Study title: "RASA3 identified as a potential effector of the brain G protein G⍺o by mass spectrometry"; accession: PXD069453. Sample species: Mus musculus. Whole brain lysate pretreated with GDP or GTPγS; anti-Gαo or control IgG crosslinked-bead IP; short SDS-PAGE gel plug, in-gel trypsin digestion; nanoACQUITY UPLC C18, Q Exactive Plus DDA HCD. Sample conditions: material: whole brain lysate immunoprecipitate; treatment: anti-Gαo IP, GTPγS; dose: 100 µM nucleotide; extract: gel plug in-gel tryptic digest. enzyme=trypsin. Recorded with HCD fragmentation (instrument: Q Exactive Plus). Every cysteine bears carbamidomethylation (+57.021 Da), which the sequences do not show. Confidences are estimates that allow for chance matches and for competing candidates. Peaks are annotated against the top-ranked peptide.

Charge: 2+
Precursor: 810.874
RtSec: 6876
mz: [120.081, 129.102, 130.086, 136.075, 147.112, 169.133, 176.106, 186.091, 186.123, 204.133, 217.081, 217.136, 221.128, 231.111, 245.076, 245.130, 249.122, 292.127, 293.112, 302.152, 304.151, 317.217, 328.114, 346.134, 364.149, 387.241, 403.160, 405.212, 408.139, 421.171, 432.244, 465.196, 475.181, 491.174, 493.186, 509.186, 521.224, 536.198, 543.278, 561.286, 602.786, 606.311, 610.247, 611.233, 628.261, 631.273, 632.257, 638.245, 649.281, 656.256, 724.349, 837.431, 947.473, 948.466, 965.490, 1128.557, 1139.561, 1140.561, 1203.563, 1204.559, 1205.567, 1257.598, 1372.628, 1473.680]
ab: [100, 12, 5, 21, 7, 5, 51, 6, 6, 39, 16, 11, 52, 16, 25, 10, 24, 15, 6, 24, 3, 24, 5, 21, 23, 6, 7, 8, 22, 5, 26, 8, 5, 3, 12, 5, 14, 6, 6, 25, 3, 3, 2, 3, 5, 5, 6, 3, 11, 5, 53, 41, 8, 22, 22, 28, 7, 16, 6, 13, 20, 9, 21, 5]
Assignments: {"120.081": "immonium F", "129.102": "y1-H2O", "130.086": "y1-NH3", "136.075": "immonium Y", "147.112": "y1", "186.123": "y2-H2O", "204.133": "y2", "217.081": "internal TD", "221.128": "a2", "231.111": "b2-H2O", "245.076": "internal DE", "249.122": "b2", "292.127": "internal YQ", "293.112": "internal EY", "317.217": "y3", "364.149": "b3", "403.160": "internal EYQ-H2O", "405.212": "internal YQL", "408.139": "internal DEY", "421.171": "internal EYQ", "432.244": "y4", "465.196": "a4", "475.181": "b4-H2O", "493.186": "b4", "509.186": "internal TDEY", "521.224": "internal LYED", "536.198": "internal DEYQ", "543.278": "y5-H2O", "561.286": "y5", "628.261": "a5", "638.245": "b5-H2O", "656.256": "b5", "724.349": "y6", "837.431": "y7", "947.473": "y8-H2O", "948.466": "y8-NH3", "965.490": "y8", "1128.557": "y9", "1257.598": "y10", "1372.628": "y11", "1473.680": "y12"}
Plausible peptides: {"FTDEYQLYEDIGK": 0.99}
Mods: none
Calculated mass: 1619.7355 Da
Protein match: Calcium/calmodulin-dependent protein kinase type II subunit beta (Camk2b, P28652)
Position in protein: 10-22
Protein's organism: Mus musculus
Observed mass: 1619.733 Da